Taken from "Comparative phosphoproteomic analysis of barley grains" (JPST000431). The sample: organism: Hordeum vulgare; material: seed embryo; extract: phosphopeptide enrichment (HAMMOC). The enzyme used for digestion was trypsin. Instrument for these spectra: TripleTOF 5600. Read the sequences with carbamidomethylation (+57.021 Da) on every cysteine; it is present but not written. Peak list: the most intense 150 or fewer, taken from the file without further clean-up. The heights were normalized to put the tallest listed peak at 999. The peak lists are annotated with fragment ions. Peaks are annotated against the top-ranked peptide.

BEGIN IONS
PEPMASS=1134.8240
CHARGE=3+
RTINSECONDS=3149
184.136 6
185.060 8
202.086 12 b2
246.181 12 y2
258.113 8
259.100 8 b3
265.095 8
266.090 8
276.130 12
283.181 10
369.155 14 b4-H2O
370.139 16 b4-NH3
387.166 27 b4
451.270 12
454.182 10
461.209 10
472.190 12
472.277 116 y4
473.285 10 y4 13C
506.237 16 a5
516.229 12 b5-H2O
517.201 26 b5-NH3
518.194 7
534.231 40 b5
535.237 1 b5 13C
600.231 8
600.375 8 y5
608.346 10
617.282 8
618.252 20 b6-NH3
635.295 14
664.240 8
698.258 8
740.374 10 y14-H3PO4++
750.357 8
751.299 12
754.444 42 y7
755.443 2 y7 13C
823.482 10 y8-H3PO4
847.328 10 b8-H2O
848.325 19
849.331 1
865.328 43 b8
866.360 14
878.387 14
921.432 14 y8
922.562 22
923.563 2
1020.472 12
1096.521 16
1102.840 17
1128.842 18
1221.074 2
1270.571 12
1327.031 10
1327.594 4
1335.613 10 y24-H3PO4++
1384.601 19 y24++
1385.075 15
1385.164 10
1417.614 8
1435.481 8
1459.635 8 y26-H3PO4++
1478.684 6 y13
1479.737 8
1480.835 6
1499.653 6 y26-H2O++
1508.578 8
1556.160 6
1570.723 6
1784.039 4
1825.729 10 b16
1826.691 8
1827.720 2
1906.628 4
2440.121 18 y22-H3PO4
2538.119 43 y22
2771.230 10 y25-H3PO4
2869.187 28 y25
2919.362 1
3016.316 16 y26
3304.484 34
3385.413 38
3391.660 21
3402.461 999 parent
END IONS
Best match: SNGQFTDDPNEYDDNIVEDDVVS(+79.97)PGKPEVK (0.85) or SNGQFTDDPNEY(+79.97)DDNIVEDDVVSPGKPEVK (0.05)
Too few site-determining ions to place the modification firmly.
PTMs: phosphorylation on S23 | Matched intensity: 76% | Bonds covered: 13 of 29 | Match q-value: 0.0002 | Measured neutral mass: 3401.450 Da